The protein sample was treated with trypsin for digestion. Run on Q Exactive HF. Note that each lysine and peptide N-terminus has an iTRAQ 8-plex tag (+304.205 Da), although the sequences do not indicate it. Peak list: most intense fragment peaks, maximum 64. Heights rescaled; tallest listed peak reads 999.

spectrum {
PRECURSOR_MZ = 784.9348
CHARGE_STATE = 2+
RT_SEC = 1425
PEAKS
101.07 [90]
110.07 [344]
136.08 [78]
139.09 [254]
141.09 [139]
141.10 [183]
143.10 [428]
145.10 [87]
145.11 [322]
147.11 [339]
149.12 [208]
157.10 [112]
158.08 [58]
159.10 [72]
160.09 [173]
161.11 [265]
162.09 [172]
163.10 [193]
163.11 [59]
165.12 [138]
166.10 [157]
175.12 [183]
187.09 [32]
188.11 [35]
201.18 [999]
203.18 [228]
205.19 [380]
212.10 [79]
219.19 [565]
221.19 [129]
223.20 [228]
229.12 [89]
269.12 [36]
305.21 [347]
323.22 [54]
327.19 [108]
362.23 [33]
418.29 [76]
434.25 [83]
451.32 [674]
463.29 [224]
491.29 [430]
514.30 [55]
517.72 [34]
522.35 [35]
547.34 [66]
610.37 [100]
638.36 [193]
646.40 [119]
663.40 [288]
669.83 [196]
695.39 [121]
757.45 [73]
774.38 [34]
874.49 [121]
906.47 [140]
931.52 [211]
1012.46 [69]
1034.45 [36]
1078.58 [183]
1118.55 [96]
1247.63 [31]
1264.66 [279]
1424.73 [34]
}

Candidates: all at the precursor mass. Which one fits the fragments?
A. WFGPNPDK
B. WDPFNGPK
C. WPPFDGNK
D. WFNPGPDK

A, WFGPNPDK. Matched fragment ions of the b and y series: 10 for A, 4 for B, 4 for C and 8 for D.

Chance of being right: 0.99
Ions assigned:
451.32  y1 +K
663.40  y3 +PD
874.49  y5 +PN
931.52  y6 +G
1078.58  y7 +F
491.29  b1 +W
638.36  b2 +F
695.39  b3 +G
906.47  b5 +PN
1118.55  b7 +PD
463.29  a1
610.37  a2
269.12  int GPN
305.21  intact tag